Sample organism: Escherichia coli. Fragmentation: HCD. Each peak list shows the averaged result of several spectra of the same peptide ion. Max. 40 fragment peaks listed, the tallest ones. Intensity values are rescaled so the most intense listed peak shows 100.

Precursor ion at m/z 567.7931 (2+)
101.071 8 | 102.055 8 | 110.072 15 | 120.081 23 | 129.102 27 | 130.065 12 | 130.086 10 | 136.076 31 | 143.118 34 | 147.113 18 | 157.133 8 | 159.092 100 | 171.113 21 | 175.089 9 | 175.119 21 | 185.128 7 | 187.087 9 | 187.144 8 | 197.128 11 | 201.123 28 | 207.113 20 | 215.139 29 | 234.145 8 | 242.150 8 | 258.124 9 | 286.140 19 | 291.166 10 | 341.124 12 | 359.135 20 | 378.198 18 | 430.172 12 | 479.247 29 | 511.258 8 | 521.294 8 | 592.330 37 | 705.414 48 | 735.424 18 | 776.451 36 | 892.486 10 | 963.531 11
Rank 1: GDWALLTSGSK
Match confidence: firm, 99%
Alternative assignments: none in contention
PTMs: none
Cleavages seen: 8 of 10
From protein: Protein MalY (malY, P23256)
Position in protein: 223-233
Taxon: Escherichia coli
Order not fixed by the main ion series: G1-W3
Annotated peaks: 159.092 -> imm. W | 705.414 -> y7+ | 592.330 -> y6+ | 776.451 -> y8+ | 215.139 -> int LT | 479.247 -> y5+ | 129.102 -> y1-H2O+ | 359.135 -> b3+ | 147.113 -> y1+ | 378.198 -> y4+ | 430.172 -> b4+ | 341.124 -> b3-H2O+ | 197.128 -> int LT-H2O | 130.086 -> y1-NH3+ | 291.166 -> y3+ | 258.124 -> int WA | 234.145 -> y2+ | 157.133 -> int AL-CO | 187.144 -> int LT-CO | 185.128 -> int AL